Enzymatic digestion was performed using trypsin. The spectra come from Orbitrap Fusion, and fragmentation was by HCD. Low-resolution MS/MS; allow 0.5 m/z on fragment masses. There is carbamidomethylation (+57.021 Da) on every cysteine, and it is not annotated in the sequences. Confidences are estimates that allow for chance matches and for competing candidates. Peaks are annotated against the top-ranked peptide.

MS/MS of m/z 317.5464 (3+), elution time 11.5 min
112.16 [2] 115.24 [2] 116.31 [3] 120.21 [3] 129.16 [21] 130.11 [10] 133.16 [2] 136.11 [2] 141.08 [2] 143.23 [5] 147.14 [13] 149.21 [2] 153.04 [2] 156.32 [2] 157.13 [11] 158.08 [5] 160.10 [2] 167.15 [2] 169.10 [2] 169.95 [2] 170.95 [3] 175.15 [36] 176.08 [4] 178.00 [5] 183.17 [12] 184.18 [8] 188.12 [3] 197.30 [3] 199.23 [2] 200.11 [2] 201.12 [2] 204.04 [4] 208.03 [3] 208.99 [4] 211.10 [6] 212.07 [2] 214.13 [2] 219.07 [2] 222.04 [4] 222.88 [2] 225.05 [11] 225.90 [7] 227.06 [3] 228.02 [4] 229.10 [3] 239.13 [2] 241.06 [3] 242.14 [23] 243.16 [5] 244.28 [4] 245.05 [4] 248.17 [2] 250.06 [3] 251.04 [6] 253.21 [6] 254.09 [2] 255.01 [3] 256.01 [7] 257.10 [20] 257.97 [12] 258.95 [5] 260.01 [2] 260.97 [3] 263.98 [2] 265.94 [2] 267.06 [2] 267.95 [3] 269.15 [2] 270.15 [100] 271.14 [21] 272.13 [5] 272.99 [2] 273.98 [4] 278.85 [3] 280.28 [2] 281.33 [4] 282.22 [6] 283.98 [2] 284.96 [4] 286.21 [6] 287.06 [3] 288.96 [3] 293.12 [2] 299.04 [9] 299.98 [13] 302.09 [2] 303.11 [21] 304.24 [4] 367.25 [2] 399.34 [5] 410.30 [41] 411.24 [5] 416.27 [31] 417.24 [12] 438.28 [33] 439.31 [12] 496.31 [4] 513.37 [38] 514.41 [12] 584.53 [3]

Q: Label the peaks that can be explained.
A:
* 175.15 = y1+ +R
* 303.11 = y2+ +K
* 416.27 = y3+ +L
* 513.37 = y4+ +P
* 257.10 = y4++
* 270.15 = b2+ +RL
* 367.25 = b3+ +P
* 438.28 = b4+ +A
* 157.13 = y1-H2O+
* 129.16 = a1+
* 242.14 = a2+
* 417.24 = y3+ isotope
* 439.31 = b4+ isotope
* 514.41 = y4+ isotope

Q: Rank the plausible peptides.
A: RLPAPLKR
Confidence: 0.99
Next best: none found

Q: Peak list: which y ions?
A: y1, y2, y3 and y4.

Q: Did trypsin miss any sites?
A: Uncut after R1 and K7; total 2.

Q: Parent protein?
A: Circadian clock KaiB family protein (KEC54_23065, A0AAX3WED9), residues 94 to 101; number of other genes with the same peptide: 2.

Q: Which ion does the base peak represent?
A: The peak at m/z 270.15 is assigned to b2+, which represents the first 2 residues (RL), charge 1+.